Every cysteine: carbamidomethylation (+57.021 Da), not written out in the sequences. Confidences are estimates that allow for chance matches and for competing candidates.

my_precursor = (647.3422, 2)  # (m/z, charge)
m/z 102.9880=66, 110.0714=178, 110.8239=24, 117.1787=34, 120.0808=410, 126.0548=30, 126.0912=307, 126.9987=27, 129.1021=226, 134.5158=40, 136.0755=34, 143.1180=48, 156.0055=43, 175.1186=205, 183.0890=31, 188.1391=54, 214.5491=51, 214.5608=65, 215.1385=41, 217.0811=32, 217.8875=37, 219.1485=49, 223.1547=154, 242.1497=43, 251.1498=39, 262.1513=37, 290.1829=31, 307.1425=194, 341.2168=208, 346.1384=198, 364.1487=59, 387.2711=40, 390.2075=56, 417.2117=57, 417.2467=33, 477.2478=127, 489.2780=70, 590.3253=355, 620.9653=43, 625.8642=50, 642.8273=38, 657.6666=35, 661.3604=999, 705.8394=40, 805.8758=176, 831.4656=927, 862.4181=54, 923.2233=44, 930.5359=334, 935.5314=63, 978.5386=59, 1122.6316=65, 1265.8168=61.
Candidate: ESFVK[+42.0106]ATVQSR
Posterior probability: 99%
Precursor error: -2.0 ppm; Explained intensity: 64%; Backbone bonds with an ion: 9 of 10; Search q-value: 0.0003
Interpreted peaks:
661.3604: y6
831.4656: y7
120.0808: F immonium
590.3253: y5
930.5359: y8
126.0912: K(ac)-NH3 immonium
341.2168: internal-VK[+42.0106]A
175.1186: y1
346.1384: b3-H2O
489.2780: y4
364.1487: b3
390.2075: y3
143.1180: K(ac) immonium
242.1497: internal-K[+42.0106]A
262.1513: y2
417.2467: internal-FVK[+42.0106]
217.0811: b2

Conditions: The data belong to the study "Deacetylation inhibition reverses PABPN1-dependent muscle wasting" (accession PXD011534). The sample under study is from Mus musculus. Sample conditions: genotype: PABPN1 knockdown (shRNA); extract: acetyl-lysine peptide enrichment. The digesting enzyme was trypsin. Spectra from Q Exactive.